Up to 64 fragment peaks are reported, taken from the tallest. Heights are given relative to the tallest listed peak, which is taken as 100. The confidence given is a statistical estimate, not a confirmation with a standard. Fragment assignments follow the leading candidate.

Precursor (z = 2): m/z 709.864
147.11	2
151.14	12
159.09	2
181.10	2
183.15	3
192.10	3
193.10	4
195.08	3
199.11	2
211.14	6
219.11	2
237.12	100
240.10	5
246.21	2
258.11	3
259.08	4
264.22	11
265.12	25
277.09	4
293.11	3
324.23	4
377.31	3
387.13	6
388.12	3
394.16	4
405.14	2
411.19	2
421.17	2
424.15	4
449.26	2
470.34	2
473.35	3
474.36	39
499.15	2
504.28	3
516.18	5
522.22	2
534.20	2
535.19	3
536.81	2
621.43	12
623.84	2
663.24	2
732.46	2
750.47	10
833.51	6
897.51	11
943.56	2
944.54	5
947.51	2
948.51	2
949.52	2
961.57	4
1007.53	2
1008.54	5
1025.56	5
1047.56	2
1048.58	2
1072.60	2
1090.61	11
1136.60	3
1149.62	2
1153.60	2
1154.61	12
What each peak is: 151.14 [y1] | 183.15 [internal-PL-CO] | 211.14 [internal-PL] | 237.12 [a2] | 240.10 [internal-EQ-H2O] | 246.21 [y2-H2O] | 258.11 [internal-EQ] | 259.08 [internal-M[+15.9949]E-H2O] | 264.22 [y2] | 265.12 [b2] | 277.09 [internal-M[+15.9949]E] | 293.11 [internal-YE] | 324.23 [internal-PLL] | 377.31 [y3] | 387.13 [internal-EQM[+15.9949]-H2O] | 394.16 [b3] | 405.14 [internal-EQM[+15.9949]] | 421.17 [internal-YEQ] | 424.15 [internal-M[+15.9949]EF] | 449.26 [y7²⁺] | 474.36 [y4] | 504.28 [y8-H2O²⁺] | 522.22 [b4] | 621.43 [y5] | 732.46 [y6-H2O] | 750.47 [y6] | 833.51 [y7-CH4SO] | 897.51 [y7] | 961.57 [y8-CH4SO] | 1008.54 [y8-NH3] | 1025.56 [y8] | 1090.61 [y9-CH4SO] | 1136.60 [y9-H2O] | 1154.61 [y9]
First choice: TYEQM[+15.9949]EFPLLK[+4.0251]
ID confidence: 99%
Formula: C65H95[2H]4N13O20S; Backbone bonds with an ion: 9 of 10; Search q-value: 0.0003; Source protein: Activity-dependent neuroprotector homeobox protein (ADNP, Q9H2P0); Location: 718-728; Species: Homo sapiens; Precursor neutral mass: 1417.713 Da; Residues whose order the peaks leave open: T1-Y2

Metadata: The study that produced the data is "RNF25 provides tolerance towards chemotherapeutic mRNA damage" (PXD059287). Sample from Homo sapiens. Sample details: strain: HAP1; material: cells; dose: 5 µM; time: 4 hours; extract: diGly (ubiquitin remnant) peptide enrichment. Proteins were cut into peptides with trypsin. Fragment spectra were generated by HCD and measured on Q Exactive Plus.